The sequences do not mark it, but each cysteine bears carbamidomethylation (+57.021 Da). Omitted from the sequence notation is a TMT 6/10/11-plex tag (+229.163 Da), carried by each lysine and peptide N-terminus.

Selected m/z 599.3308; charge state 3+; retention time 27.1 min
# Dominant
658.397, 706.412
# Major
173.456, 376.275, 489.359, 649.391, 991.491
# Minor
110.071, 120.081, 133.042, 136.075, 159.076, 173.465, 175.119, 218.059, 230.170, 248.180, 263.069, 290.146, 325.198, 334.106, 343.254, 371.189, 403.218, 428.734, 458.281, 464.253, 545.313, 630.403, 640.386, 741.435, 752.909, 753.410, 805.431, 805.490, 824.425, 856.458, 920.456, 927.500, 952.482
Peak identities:
376.275  y1 +K
489.359  y2 +L
649.391  y3 +C
325.198  y3²⁺
706.412  y4 +G
343.254  b1 +I
458.281  b2 +D
545.313  b3 +S
658.397  b4 +L
805.431  b5 +M(+15.99)
920.456  b6 +N(+0.98)
991.491  b7 +A
640.386  b4-H2O
741.435  b5-CH4SO
856.458  b6-CH4SO
927.500  b7-CH4SO
630.403  a4
218.059  int(GC)
263.069  int(M(+15.99)N(+0.98))
334.106  int(M(+15.99)N(+0.98)A)
133.042  Imm-C(cam)
230.170  intact tag
Hits:
  IDSLM(+15.99)N(+0.98)AVGCLK (confident)
Calculated mass: 1794.9625 Da
Bond coverage: 11 of 11
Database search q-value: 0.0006
Protein: Outer dense fiber protein 2 (ODF2, Q5BJF6)
Precursor neutral mass: 1794.971 Da

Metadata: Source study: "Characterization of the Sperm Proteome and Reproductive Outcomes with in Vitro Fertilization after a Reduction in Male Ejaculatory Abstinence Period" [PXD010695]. The origin of the sample is Homo sapiens. enzyme=trypsin. The instrument was Orbitrap Fusion, and the fragmentation method was HCD.